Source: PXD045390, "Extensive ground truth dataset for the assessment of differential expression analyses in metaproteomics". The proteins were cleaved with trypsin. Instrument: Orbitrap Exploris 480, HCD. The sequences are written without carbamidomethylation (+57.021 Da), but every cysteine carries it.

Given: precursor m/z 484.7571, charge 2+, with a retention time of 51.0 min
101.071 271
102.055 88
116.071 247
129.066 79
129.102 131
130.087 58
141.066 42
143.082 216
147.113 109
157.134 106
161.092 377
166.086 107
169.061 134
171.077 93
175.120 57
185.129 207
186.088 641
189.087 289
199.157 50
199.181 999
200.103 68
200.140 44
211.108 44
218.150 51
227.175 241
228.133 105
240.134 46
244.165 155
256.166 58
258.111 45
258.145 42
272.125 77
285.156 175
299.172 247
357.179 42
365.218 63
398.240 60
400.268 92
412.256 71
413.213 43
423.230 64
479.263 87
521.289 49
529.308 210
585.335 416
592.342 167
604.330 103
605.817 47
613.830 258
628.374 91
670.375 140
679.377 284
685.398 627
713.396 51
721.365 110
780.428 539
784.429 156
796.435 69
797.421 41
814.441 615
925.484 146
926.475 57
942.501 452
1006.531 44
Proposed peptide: STTSINFAK, 0.99
Modified residues: none; Elemental formula: C42H69N11O15; Calculated monoisotopic mass: 967.4975 Da; Mass error: +2.3 ppm; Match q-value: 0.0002; Precursor neutral mass: 967.500 Da; Residues the ladder does not order: S1-T2
Peak annotations: 129.102 y1-18, 130.087 y1-17, 147.113 y1, 161.092 a2, 171.077 b2-18, 189.087 b2, 200.140 y2-18, 218.150 y2, 240.134 y4^2+, 272.125 b3-18, 365.218 y3, 479.263 y4, 592.342 y5, 679.377 y6, 780.428 y7
Further peaks fit a co-eluting peptide: ILGQVQEGVERPK (3+), giving 227.175 b2, 244.165 y2, 400.268 y3, 412.256 b4, 529.308 y4, 628.374 y5, 685.398 y6, 814.441 y7, 942.501 y8